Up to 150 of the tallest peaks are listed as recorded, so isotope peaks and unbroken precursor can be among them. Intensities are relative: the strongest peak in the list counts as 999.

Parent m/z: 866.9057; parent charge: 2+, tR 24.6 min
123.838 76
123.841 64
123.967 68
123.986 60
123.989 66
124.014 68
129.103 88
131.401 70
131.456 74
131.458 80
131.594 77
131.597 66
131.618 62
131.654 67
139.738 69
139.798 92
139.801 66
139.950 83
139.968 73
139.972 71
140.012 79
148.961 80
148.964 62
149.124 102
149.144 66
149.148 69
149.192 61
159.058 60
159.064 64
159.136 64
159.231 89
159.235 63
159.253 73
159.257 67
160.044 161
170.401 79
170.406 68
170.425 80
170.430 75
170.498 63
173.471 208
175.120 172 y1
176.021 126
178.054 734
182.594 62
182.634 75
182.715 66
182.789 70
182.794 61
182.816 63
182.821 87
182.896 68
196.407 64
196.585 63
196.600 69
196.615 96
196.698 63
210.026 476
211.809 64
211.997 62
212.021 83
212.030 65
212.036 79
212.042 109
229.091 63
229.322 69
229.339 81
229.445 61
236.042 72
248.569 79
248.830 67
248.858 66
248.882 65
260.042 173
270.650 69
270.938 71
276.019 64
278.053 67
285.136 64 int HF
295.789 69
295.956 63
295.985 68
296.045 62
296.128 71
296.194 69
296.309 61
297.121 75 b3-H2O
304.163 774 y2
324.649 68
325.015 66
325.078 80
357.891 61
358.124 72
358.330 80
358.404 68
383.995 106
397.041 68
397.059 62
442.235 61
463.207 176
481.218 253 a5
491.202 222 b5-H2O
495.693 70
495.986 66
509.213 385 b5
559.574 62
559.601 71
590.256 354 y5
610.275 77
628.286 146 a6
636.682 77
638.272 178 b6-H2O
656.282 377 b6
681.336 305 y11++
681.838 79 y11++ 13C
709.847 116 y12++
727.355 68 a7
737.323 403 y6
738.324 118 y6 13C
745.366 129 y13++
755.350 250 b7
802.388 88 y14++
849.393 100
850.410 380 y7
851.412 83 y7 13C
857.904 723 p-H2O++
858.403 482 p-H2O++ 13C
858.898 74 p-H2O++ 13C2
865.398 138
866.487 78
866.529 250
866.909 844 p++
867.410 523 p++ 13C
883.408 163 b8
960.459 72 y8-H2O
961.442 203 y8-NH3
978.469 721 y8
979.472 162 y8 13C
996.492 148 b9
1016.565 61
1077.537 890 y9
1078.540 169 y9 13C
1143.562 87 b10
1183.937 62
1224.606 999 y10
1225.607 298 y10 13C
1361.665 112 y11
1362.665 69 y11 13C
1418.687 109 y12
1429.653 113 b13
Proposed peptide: ENAGHFVQLFGNDER (0.99)
Theoretical neutral mass: 1731.7965 Da
Error: +0.2 ppm
Source protein: GDP-4-keto-6-deoxy-D-mannose 3-dehydratase (rfbE_4, A0A2C9CFW4)
Organism: Kuenenia stuttgartiensis
Precursor neutral mass: 1731.797 Da

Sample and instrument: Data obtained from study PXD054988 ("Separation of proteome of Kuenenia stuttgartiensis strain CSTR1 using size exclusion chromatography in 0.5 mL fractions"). Taxon: Candidatus Kuenenia stuttgartensis. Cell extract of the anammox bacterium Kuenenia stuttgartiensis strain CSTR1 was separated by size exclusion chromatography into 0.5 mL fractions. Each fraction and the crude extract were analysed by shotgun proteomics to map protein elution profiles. Sample conditions: run type: fraction series; strain: CSTR1; material: cell extract; extract: size exclusion fraction F18 (0.5 mL); fraction: F18. Digestion of the proteins employed trypsin. For these measurements the instrument was Orbitrap Fusion and fragmentation was done by HCD.